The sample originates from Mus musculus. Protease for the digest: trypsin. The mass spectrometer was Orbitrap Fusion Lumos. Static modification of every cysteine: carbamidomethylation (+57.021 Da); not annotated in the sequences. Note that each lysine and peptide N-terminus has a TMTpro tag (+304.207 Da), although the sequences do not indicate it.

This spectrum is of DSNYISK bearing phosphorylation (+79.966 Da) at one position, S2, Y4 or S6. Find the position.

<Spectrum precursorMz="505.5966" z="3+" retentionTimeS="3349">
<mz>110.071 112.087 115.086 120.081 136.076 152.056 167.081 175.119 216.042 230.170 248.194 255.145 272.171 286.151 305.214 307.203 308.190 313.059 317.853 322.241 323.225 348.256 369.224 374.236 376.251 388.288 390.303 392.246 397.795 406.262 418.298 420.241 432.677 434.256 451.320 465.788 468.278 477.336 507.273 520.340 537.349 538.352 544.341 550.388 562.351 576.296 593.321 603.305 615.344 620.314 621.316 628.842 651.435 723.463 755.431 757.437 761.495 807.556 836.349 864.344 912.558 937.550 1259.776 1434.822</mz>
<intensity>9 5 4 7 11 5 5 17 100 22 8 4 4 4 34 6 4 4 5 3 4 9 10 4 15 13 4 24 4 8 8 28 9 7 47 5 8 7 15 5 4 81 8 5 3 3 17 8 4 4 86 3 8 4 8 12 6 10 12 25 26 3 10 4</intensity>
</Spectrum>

Answer: Y4 (DSNY[+79.9663]ISK). Y4 accounts for b2 at 507.273 and b3 at 621.316, which S2 cannot do. Ion evidence (y2 at 538.352, y3 at 651.435 and b4 at 864.344) fits Y4, not S6.

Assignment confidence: very high
Fragment assignments:
immonium Y: 136.08
immonium Y(ph): 216.04
whole tag: 305.21
a1: 392.25
b1: 420.24
y1: 451.32
b2: 507.27
y2-H2O: 520.34
y2: 538.35
a3: 593.32
b3-H2O: 603.31
b3: 621.32
y3: 651.44
a4: 836.35
b4: 864.34